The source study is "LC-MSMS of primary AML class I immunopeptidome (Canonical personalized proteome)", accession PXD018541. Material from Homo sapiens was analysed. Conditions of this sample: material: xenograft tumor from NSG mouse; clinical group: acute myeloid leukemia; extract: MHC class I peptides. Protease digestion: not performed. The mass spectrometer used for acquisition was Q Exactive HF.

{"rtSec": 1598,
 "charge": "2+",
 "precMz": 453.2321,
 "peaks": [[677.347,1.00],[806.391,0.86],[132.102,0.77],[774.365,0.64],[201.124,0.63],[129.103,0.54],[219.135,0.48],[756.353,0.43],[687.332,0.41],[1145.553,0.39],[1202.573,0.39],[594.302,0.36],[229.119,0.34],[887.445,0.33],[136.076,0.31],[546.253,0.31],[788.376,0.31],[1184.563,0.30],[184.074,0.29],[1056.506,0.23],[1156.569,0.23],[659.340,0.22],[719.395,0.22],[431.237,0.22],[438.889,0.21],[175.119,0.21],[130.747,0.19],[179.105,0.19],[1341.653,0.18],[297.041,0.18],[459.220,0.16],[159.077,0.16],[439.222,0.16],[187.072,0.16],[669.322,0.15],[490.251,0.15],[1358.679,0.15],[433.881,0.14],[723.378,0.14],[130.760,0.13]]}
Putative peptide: VEKGTGDSL
Probability: 98%
Other possibilities: none in contention
Elemental formula: C37H64N10O16
Monoisotopic mass: 904.4502 Da
Precursor error: -0.6 ppm
Backbone bonds with an ion: 4 of 8
Order not shown by the fragments: K3-D7
Annotated peaks:
132.102,y(1)
159.077,GT internal
201.124,a(2)
219.135,y(2)
229.119,b(2)
659.340,y(7)-H2O
669.322,b(7)-H2O
677.347,y(7)
687.332,b(7)
756.353,b(8)-H2O
774.365,b(8)
788.376,y(8)-H2O
806.391,y(8)
Likely also present: GRMRYTYQQR, charge 3, m/z 453.56; its peaks: y(1) 175.119, y(3) 431.237, y(4) 594.302, b(8) 1056.506, y(8) 1145.553, b(9) 1184.563